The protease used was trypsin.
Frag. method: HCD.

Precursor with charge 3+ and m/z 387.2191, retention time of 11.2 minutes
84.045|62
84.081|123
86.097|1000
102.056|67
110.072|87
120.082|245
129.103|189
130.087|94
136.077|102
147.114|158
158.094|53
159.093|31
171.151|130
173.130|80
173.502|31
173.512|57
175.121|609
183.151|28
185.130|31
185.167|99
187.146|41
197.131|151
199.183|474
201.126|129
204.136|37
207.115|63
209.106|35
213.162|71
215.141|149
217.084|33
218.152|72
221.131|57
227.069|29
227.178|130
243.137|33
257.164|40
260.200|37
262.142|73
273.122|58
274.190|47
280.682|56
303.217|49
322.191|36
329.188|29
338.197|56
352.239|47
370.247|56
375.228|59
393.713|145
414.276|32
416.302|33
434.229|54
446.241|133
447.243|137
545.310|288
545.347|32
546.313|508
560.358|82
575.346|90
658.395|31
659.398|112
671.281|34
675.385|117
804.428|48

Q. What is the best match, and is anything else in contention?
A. ELLEDGSIKR (confidence 99%)

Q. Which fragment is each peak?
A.
86.097 → immonium L/I
175.121 → y1
215.141 → a2
393.713 → y7-H2O(2+)
84.081 → immonium K-NH3
675.385 → y6
560.358 → y5
102.056 → a1
84.045 → immonium E-H2O
280.682 → y5(2+)
338.197 → y6(2+)
158.094 → y1-NH3
303.217 → y2
804.428 → y7
416.302 → y3
243.137 → b2
329.188 → y6-H2O(2+)

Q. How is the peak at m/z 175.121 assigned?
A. That peak, m/z 175.121, is y1: the last residue (R), charge 1+.

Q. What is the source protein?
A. D-arabinose dehydrogenase [NAD(P)+] heavy chain (ARA1, P38115), residues 83 to 92.

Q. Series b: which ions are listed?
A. b2.

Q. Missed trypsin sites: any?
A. After K9; 1 in total.